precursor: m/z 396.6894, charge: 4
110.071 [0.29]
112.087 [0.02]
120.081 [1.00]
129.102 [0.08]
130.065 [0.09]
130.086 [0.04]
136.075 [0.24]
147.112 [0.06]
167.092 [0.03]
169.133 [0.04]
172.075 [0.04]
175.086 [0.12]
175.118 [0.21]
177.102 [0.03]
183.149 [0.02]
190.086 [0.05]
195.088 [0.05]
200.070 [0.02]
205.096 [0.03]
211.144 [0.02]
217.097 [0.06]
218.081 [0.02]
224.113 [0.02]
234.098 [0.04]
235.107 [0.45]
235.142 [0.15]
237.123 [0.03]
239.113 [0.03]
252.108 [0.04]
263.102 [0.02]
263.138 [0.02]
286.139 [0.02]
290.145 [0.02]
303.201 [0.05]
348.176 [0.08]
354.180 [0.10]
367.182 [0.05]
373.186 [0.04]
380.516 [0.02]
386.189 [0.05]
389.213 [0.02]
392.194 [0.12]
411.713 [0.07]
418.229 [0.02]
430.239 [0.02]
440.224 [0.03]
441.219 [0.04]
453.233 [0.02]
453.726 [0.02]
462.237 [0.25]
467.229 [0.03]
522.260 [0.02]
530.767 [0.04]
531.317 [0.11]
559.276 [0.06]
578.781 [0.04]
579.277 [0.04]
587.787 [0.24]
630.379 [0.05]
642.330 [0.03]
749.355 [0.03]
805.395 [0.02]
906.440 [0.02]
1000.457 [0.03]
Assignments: immonium H = 110.071, immonium R-NH3 = 112.087, immonium F = 120.081, immonium Y = 136.075, int GH-CO = 167.092, y1 = 175.118, int FG-CO = 177.102, int GH = 195.088, int FG = 205.096, a2 = 235.107, int HT = 239.113, int GGH = 252.108, b2 = 263.102, y2 = 290.145, y8³⁺ = 354.180, y9³⁺ = 373.186, y3 = 389.213, y10³⁺ = 392.194, y6²⁺ = 411.713, y11³⁺ = 441.219, y7-H2O²⁺ = 453.233, y7-NH3²⁺ = 453.726, y7²⁺ = 462.237, y8²⁺ = 530.767, y9²⁺ = 559.276, y10-H2O²⁺ = 578.781, y10-NH3²⁺ = 579.277, y10²⁺ = 587.787, y5-NH3 = 642.330, y6-NH3 = 805.395, y7-NH3 = 906.440
Best hit: DFFGGHTYNRVDR (prob. 0.99)
Modifications: none; Molecular formula: C70H98N22O21; Precursor mass error: +0.5 ppm; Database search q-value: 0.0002; Neutral mass: 1582.728 Da; Stretches of unproven order: D1-F2, Y8-R10

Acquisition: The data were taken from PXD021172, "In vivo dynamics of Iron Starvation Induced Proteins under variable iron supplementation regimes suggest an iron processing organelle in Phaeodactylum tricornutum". Organism(s): Phaeodactylum tricornutum. Experimental condition: material: cells. The protease used was trypsin. MS used: Q Exactive Plus.